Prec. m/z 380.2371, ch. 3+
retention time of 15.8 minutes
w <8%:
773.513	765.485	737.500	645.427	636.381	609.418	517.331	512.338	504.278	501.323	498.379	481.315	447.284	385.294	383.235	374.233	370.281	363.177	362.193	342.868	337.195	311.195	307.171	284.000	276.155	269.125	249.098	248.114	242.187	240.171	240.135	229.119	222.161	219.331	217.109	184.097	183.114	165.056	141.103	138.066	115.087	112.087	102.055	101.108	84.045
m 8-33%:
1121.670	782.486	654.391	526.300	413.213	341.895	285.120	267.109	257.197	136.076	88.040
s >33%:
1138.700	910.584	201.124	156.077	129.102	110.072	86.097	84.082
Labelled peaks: {"156.077": "y(1) +H", "285.120": "y(2) +E", "413.213": "y(3) +K", "526.300": "y(4) +L", "654.391": "y(5) +K", "782.486": "y(6) +K", "910.584": "y(7) +K", "512.338": "y(8)^2+ +L", "341.895": "y(8)^3+", "229.119": "b(2) +DL", "138.066": "y(1)-H2O", "267.109": "y(2)-H2O", "636.381": "y(5)-H2O", "383.235": "y(6)-NH3^2+", "447.284": "y(7)-NH3^2+", "88.040": "a(1)", "201.124": "a(2)", "374.233": "parent-H2O^3+", "1138.700": "parent", "242.187": "internal-LK", "257.197": "internal-KK", "370.281": "internal-LKK", "385.294": "internal-KKK", "498.379": "internal-LKKK", "84.045": "imm(E-H2O)", "84.082": "imm(K-NH3)", "86.097": "imm(L/I)", "101.108": "imm(K)", "102.055": "imm(E)", "110.072": "imm(H)"}
Possible sequences:
#1 DLKKKLKEH [99%]
Theoretical neutral mass: 1137.6870 Da
Precursor error: +2.2 ppm
Explained intensity: 74%
Source protein: E3 ubiquitin-protein ligase RAD18 (RAD18, Q9NS91)
Position in protein: 255-263
Precursor neutral mass: 1137.689 Da
Residues whose order the peaks leave open: none

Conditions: In terms of species, the sample is from Homo sapiens. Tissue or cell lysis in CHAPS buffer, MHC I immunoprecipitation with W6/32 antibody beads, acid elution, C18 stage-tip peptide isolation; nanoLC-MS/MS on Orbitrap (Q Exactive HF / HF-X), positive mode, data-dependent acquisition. Recorded for this sample: extract: MHC class I immunoprecipitated peptides. Proteolytic digestion was not part of the sample preparation.